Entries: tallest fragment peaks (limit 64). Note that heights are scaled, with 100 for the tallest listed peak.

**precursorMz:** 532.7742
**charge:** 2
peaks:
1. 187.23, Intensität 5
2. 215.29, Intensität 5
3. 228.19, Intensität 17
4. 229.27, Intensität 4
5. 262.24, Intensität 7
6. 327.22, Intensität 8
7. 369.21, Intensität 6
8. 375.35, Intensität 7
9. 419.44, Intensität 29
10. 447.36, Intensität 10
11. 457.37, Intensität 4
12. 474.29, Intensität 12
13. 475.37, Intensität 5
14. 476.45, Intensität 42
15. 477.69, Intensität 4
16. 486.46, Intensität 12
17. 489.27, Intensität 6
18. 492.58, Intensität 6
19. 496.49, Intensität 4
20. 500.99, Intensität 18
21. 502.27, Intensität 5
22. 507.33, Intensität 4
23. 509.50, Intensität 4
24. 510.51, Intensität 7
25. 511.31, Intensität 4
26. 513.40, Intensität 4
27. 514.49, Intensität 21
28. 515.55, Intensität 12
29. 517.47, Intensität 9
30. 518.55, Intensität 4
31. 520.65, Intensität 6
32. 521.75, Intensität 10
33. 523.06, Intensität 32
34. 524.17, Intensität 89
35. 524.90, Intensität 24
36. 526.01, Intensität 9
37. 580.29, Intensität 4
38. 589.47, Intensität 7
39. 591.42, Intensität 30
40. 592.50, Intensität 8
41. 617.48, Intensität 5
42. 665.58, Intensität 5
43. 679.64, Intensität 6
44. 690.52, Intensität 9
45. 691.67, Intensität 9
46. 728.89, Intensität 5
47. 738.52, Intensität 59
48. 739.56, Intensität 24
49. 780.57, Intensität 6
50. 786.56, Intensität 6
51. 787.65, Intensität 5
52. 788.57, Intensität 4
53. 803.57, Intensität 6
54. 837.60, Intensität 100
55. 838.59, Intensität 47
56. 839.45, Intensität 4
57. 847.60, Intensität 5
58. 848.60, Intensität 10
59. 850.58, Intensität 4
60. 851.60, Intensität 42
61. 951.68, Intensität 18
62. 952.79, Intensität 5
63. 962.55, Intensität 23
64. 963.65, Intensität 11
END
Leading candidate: LNVM[+15.9949]DTLSR
Confidence in the match: 0.50
Next best: INVM[+15.9949]DTLSR, probability 0.50
Observed mass: 1063.534 Da
Peak labels for the leading candidate:
- 228.19: b2
- 262.24: y2
- 327.22: b3
- 375.35: y3
- 419.44: y7^2
- 457.37: b4-NH3
- 474.29: b4
- 476.45: y4
- 524.17: p-H2O^2
- 589.47: b5
- 591.42: y5
- 592.50: y5 iso1
- 690.52: b6
- 738.52: y6
- 739.56: y6 iso1
- 786.56: b7-NH3
- 803.57: b7
- 837.60: y7
- 838.59: y7 iso1
- 951.68: y8
- 952.79: y8 iso1

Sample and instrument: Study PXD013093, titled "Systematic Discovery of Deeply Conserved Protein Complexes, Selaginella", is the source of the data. Material from Selaginella moellendorffii was analysed. The sample: run type: fraction series; material: green tissue; extract: native protein extract, size exclusion chromatography; fraction: SEC fraction 05. The digesting enzyme was trypsin. The peptides were measured on Orbitrap Fusion Lumos. Fragment m/z values are accurate only to about 0.5.